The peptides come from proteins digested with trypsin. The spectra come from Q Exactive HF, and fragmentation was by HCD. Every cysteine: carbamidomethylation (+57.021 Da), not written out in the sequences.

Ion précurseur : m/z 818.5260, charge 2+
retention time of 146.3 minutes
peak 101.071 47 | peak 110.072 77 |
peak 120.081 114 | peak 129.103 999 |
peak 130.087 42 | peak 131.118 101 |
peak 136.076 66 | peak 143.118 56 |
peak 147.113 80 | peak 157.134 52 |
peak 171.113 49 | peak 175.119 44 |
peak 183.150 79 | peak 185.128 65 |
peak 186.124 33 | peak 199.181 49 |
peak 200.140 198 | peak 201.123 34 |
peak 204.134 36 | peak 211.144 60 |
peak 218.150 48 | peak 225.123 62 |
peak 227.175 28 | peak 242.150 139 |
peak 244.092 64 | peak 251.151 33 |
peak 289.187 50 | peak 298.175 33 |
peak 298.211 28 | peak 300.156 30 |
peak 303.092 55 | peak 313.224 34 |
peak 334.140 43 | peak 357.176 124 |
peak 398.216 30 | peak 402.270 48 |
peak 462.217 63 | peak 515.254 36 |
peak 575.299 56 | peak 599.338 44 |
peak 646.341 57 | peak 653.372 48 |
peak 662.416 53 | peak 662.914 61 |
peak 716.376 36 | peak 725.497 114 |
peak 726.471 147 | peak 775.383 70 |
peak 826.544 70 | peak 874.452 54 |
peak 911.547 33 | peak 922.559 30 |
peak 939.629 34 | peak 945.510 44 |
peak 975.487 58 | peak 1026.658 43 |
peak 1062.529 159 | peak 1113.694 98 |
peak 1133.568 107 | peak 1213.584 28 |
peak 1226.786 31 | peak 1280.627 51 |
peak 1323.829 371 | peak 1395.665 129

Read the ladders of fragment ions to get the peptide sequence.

The neutral mass calculated from the precursor m/z 818.5260 and charge 2+ is 1635.037 Da.

We read the y series from the C-terminus, starting from water plus a proton (19.018):
y1 147.113: +128.095 = K
y2 218.150: +71.037 = A
y3 289.187: +71.037 = A
y4 402.270: +113.083 = L/I
y? 725.497: +323.227 = a gap that this step does not resolve
y? 826.544: +101.047 = T
y? 939.629: +113.085 = L/I
y? 1026.658: +87.029 = S
y? 1113.694: +87.036 = S
y? 1226.786: +113.092 = L/I
y? 1323.829: +97.043 = P
Last y ion to MH+: 312.22 = possibly R + R

Start at 1.007 (a proton) and follow the b series from the N-terminus:
b2 185.128: +184.121 = tentatively A + L/I, order unknown
b3 313.224: +128.096 = K
b? 911.547: +598.323 = a gap that this step does not resolve

What the steps support is (184.121 Da)KPLSSLT(323.227 Da)LAAK; they leave the rest open. Read L as L or I.

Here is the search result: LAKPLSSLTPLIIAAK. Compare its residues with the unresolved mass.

LA weighs 184.121, for the gap of 184.121.
PLI weighs 323.221, for the gap of 323.227.
Peptide mass: 1635.033 Da (calculated).

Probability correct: 99%
Matched peaks: {"147.113": "y1 +K", "218.150": "y2 +A", "289.187": "y3 +A", "402.270": "y4 +I", "725.497": "y7 +PLI", "826.544": "y8 +T", "939.629": "y9 +L", "1026.658": "y10 +S", "1113.694": "y11 +S", "1226.786": "y12 +L", "1323.829": "y13 +P", "662.416": "y13(2+)", "726.471": "y14(2+) +K", "185.128": "b2 +LA", "313.224": "b3 +K", "911.547": "b9", "129.103": "y1-18", "130.087": "y1-17", "200.140": "y2-18", "201.123": "y2-17", "157.134": "a2", "298.175": "PLS internal", "298.211": "IIA internal", "599.338": "PLSSLT internal", "662.914": "y13(2+)+i"}
Another precursor seems to contribute: LQDFASTVEALEEGK, charge 2, m/z 818.91; its peaks: y2 204.134, b2 242.150, b3 357.176, y4 462.217, y6 646.341, y7 775.383, y8 874.452, y10 1062.529, y11 1133.568, y13 1395.665